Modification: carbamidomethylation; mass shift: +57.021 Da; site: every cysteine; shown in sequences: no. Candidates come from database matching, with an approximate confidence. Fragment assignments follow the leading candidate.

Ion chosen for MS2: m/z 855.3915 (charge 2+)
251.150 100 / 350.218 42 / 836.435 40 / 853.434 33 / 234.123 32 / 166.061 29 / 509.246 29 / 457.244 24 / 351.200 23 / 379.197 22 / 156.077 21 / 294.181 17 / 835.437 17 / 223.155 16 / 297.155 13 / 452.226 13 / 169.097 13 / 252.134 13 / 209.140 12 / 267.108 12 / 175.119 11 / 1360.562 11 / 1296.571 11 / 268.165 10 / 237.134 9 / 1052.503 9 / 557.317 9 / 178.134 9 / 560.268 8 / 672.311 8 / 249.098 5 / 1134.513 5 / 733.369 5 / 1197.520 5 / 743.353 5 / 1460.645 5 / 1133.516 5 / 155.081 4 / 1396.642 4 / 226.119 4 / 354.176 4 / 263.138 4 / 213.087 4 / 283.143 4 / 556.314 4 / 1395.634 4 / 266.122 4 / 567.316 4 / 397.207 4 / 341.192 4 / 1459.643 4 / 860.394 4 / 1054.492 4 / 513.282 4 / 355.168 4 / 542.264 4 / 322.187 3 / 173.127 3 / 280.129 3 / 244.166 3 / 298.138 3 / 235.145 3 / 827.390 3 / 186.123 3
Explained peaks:
156.08  y1+ +H
355.17  y3+ +AQ
452.23  y4+ +P
509.25  y5+ +G
672.31  y6+ +Y
743.35  y7+ +A
1360.56  y12+
1459.64  y13+ +V
251.15  b2+ +IH
350.22  b3+ +V
513.28  b4+ +Y
733.37  b6+ +GY
266.12  y2-H2O+
267.11  y2-NH3+
1296.57  y12-CH4SO+
1395.63  y13-CH4SO+
223.16  a2+
226.12  int. GPA
297.16  int. PAQ
354.18  int. GPAQ
1396.64  y13-CH4SO+ M+1
1460.65  y13+ M+1
Interpretation: IHVYGYSM[+15.9949]AYGPAQH
Conf.: firm, 99%
PTMs: oxidation on M8 | Theoretical neutral mass: 1708.7668 Da | Mass error: +1.0 ppm | Explained intensity: 43% | Bond coverage: 10 of 14 | Protein match: 14 kDa phosphohistidine phosphatase (PHPT1, Q9NRX4) | Residues the ladder does not order: I1-H2, G5-Y6, S7-M8, A13-Q14

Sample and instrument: The specimen is from Homo sapiens. Sample conditions: strain: HEK-293; material: cells; method: Q Exactive shotgun LC-MS/MS. Ions fragmented via HCD.